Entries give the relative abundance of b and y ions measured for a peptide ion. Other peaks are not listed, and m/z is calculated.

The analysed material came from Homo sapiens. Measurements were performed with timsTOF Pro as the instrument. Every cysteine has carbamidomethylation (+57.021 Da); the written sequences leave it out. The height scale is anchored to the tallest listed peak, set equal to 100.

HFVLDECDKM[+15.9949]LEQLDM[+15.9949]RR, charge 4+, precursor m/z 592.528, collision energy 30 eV
239.631 49 y3(2+)
285.135 49 b2
371.182 63 b6(2+)
384.203 53 b3
417.716 45 y6(2+)
478.255 39 y3
482.237 38 y7(2+)
497.287 46 b4
538.779 42 y8(2+)
593.282 72 y4
612.297 63 y9(2+)
612.314 45 b5
646.276 90 b10(2+)
676.345 20 y10(2+)
706.366 27 y5
733.858 66 y11(2+)
741.357 46 b6
813.873 44 y12(2+)
831.369 39 b13(2+)
878.395 92 y13(2+)
901.387 8 b7
935.908 38 y14(2+)
992.450 100 y15(2+)
1016.414 44 b8
1144.509 39 b9
1404.629 32 b11

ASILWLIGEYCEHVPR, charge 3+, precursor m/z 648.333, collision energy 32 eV
272.160 61 b3
272.172 69 y2
508.299 26 y4
571.324 28 b5
573.753 94 y9(2+)
630.296 75 y10(2+)
637.342 100 y5
684.408 53 b6
686.838 64 y11(2+)
779.877 60 y12(2+)
797.372 55 y6
836.419 47 y13(2+)
892.961 68 y14(2+)
1146.500 48 y9
1259.584 72 y10

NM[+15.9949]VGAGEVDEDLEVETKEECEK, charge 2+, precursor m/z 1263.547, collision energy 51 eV
262.086 31 b2
361.154 41 b3
436.186 46 y3
694.271 79 y5
774.345 62 b8
889.372 80 b9
1052.456 15 y8
1151.525 100 y9
1246.526 58 b12

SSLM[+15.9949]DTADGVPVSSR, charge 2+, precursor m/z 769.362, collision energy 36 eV
288.155 32 b3
349.183 27 y3
435.191 19 b4
448.251 20 y4
545.304 100 y5
550.218 20 b5
644.373 18 y6
651.265 41 b6
701.394 25 y7
722.303 24 b7
816.421 22 y8
837.329 4 b8
887.458 27 y9
988.506 32 y10
993.419 4 b10
1090.472 23 b11
1103.533 42 y11
1250.568 18 y12

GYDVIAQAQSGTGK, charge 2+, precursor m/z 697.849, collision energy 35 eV
204.134 33 y2
221.092 24 b2
305.182 9 y3
336.119 100 b3
362.203 16 y4
435.187 50 b4
449.235 55 y5
548.271 16 b5
577.294 49 y6
619.309 34 b6
648.331 48 y7
747.367 19 b7
776.390 40 y8
818.404 22 b8
847.427 47 y9
946.463 22 b9
960.511 52 y10
1033.495 14 b10
1059.579 8 y11
1174.606 10 y12

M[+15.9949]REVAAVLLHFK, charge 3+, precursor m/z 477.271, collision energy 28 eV
294.181 31 y2
329.208 5 y5(2+)
337.668 17 b6(2+)
414.261 25 y7(2+)
431.240 52 y3
433.186 29 b3
532.255 60 b4
544.324 56 y4
603.292 100 b5
657.408 74 y5
674.329 74 b6
756.477 57 y6
773.397 22 b7
827.514 23 y7
886.482 13 b8
898.551 30 y8

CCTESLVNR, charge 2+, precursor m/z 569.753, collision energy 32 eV
289.162 39 y2
321.069 17 b2
388.230 36 y3
422.116 27 b3
501.314 24 y4
551.159 6 b4
588.346 100 y5
638.191 7 b5
717.389 64 y6
751.275 19 b6
818.437 100 y7
978.467 15 y8

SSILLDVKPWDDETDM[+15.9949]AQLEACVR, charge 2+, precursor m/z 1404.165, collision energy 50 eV
434.218 100 y3
505.255 18 y4
629.350 32 b6
728.419 70 b7
946.477 16 y8
1254.673 16 b11

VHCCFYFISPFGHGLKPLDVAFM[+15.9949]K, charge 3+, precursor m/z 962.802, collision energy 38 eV
237.135 100 b2
294.148 57 y2
397.165 74 b3
434.167 25 b6(2+)
441.217 36 y3
512.254 42 y4
532.794 59 y9(2+)
557.196 21 b4
564.244 70 b8(2+)
611.322 44 y5
617.847 39 y11(2+)
686.376 56 y12(2+)
704.264 26 b5
714.887 51 y13(2+)
726.349 62 y6
826.860 48 b13(2+)
836.948 67 y15(2+)
867.328 48 b6
880.464 80 y16(2+)
911.913 29 b15(2+)
936.486 56 y8
937.006 40 y17(2+)
975.961 31 b16(2+)
1010.540 33 y18(2+)
1014.396 10 b7
1064.581 8 y9
1092.072 44 y19(2+)
1127.480 20 b8
1138.543 53 b19(2+)
1177.665 21 y10
1188.077 34 b20(2+)
1214.512 46 b9
1223.595 38 b21(2+)
1234.686 36 y11
1245.621 77 y21(2+)
1325.636 58 y22(2+)
1370.647 34 b23(2+)
1652.714 10 b13

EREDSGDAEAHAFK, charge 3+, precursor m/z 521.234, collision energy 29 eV
251.642 64 y4(2+)
286.151 54 b2
294.181 51 y2
337.641 76 b6(2+)
365.218 45 y3
387.201 45 y7(2+)
415.194 58 b3
430.673 72 b8(2+)
444.714 60 y8(2+)
502.277 97 y4
530.221 24 b4
530.713 82 b10(2+)
573.314 48 y5
574.254 58 y11(2+)
599.242 67 b11(2+)
617.253 36 b5
674.274 95 b6
702.357 52 y6
773.394 9 y7
789.301 100 b7
860.338 32 b8
888.421 55 y8
989.381 49 b9
1060.418 31 b10

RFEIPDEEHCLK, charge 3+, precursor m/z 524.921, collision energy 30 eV
408.189 68 y6(2+)
420.228 17 y3
433.219 77 b3
514.229 53 y8(2+)
546.303 100 b4
557.286 24 y4
577.267 31 b9(2+)
635.293 29 y10(2+)
686.329 69 y5
758.383 27 b6
815.372 40 y6
887.426 34 b7
930.399 38 y7
1027.451 47 y8

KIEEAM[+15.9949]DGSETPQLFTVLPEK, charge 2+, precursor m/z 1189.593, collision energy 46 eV
373.208 76 y3
486.292 72 y4
500.271 100 b4
686.408 20 y6
833.371 89 b7
1106.467 19 b10

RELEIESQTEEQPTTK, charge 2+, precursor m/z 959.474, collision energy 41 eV
248.160 81 y2
399.235 100 b3
446.261 39 y4
528.278 45 b4
574.320 39 y5
703.362 62 y6
770.404 13 b6
857.436 10 b7
985.495 48 b8
1061.511 39 y9
1148.543 10 y10
1215.585 49 b10
1344.628 47 b11
1472.686 59 b12